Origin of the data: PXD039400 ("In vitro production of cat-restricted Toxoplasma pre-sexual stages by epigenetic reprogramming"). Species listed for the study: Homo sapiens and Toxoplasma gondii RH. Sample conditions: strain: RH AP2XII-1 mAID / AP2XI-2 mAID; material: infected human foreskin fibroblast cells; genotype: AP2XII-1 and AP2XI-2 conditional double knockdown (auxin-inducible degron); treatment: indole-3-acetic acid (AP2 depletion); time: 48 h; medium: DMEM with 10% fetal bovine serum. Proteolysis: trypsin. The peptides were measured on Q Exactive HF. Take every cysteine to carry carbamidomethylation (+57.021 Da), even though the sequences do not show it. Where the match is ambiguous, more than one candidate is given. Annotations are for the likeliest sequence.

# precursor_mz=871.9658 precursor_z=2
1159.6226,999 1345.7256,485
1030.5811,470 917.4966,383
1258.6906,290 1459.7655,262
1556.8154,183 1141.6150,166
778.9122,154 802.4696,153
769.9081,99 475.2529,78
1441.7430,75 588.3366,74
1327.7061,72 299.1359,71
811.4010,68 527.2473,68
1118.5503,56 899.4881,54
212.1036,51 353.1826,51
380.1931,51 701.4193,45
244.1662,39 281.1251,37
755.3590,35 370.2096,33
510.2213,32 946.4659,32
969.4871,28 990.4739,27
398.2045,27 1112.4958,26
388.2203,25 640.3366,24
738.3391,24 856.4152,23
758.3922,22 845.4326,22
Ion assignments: 244.1662: y2 +PK, 388.2203: y4 +GS, 475.2529: y5 +S, 588.3366: y6 +L, 701.4193: y7 +L, 802.4696: y8 +T, 917.4966: y9 +D, 1030.5811: y10 +I, 1159.6226: y11 +E, 1258.6906: y12 +V, 1345.7256: y13 +S, 1459.7655: y14 +N, 1556.8154: y15 +P, 778.9122: y15 2+, 398.2045: b4, 370.2096: y4-H2O, 899.4881: y9-H2O, 1141.6150: y11-H2O, 1327.7061: y13-H2O, 769.9081: y15-H2O 2+, 380.1931: b4-H2O, 212.1036: int(PN), 281.1251: int(PNS-H2O), 299.1359: int(PNS), 527.2473: int(PNSVE)
Plausible peptides:
#1 SVPNSVEIDTLLSGSPK (99%)
Mods: none
Error: +4.2 ppm
Intensity explained: 89%
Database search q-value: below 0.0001
Protein: SAG-related sequence SRS30A (TGVEG_273130, V4ZLN9)
Precursor neutral mass: 1741.917 Da